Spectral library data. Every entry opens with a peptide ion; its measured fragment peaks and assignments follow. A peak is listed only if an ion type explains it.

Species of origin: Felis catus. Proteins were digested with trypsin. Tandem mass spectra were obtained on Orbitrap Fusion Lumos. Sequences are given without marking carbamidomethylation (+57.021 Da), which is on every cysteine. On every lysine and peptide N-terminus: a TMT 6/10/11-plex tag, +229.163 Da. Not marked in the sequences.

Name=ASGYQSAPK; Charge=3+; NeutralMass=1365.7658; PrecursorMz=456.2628
101.071 : 68 [Imm-Q],
136.075 : 352 [Imm-Y],
230.170 : 148 [cleaved tag],
237.167 : 227 [y2++],
273.212 : 12 [a1],
301.207 : 41 [b1],
376.275 : 325 [y1],
388.238 : 51 [b2],
417.265 : 22 [a3],
427.249 : 25 [b3-H2O],
445.260 : 535 [b3],
473.327 : 1000 [y2],
544.364 : 41 [y3],
580.328 : 209 [a4],
608.323 : 542 [b4],
631.396 : 88 [y4],
708.386 : 34 [a5],
736.381 : 121 [b5],
742.427 : 10 [y5-NH3],
795.419 : 21 [a6],
805.402 : 187 [b6-H2O],
823.412 : 55 [b6],
866.456 : 14 [a7],
894.449 : 13 [b7]
Conf.: 0.99

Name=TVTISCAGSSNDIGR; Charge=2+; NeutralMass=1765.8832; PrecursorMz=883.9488
175.118 : 179 [y1],
230.169 : 562 [cleaved tag],
303.221 : 294 [a1],
331.216 : 544 [b1],
345.222 : 1000 [y3],
430.284 : 351 [b2],
531.332 : 721 [b3],
874.940 : 392 [parent-H2O++],
891.480 : 356 [b6],
962.507 : 213 [b7],
1019.540 : 270 [b8],
1123.475 : 730 [y11],
1337.597 : 504 [y13],
1436.659 : 252 [y14]
Conf.: 0.99